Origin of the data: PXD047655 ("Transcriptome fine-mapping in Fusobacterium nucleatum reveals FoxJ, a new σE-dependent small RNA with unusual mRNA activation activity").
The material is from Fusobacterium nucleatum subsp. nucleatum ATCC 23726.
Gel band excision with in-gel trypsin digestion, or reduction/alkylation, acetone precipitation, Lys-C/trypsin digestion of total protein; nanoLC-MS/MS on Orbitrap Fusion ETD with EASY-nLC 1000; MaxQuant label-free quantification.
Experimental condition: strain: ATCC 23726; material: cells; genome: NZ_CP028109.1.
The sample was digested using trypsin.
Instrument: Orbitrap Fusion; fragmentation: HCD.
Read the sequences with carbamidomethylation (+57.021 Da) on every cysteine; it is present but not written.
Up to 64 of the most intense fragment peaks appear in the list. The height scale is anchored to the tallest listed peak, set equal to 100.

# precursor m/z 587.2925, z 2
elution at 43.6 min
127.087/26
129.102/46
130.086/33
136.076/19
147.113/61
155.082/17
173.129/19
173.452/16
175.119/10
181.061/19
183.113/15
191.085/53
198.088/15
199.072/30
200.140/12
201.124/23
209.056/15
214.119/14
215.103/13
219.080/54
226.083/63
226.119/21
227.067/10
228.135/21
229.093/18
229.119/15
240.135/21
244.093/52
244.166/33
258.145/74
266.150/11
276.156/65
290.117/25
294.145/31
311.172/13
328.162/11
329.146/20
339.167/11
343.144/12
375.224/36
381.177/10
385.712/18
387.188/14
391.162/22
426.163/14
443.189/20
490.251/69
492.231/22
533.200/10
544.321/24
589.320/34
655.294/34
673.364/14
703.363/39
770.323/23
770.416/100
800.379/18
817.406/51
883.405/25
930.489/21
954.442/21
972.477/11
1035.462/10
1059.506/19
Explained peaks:
y1: 147.113
y2: 276.156
y3: 375.224
y4: 490.251
y5: 589.320
y6: 703.363
y7: 817.406
y8: 930.489
b2: 244.093
y1-H2O: 129.102
y1-NH3: 130.086
y2-H2O: 258.145
y7-NH3: 800.379
b2-H2O: 226.083
b2-NH3: 227.067
b3-H2O: 339.167
internal-NNV: 328.162
internal-NVD: 329.146
internal-NNVD: 443.189
Candidate: ENLNNVDVEK, 99%
Elemental formula: C48H80N14O20
Calculated monoisotopic mass: 1172.5673 Da
Explained intensity: 43%
Backbone bonds with an ion: 8 of 9
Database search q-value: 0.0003
Protein's organism: Fusobacterium nucleatum
Order not shown by the fragments: E1-N2
Apparently also in the isolation window: M(+15.99)AALDYSEEK (2+), giving b2 219.080, b3 290.117, y4 492.231, y5 655.294, y6 770.323, y7 883.405, y8 954.442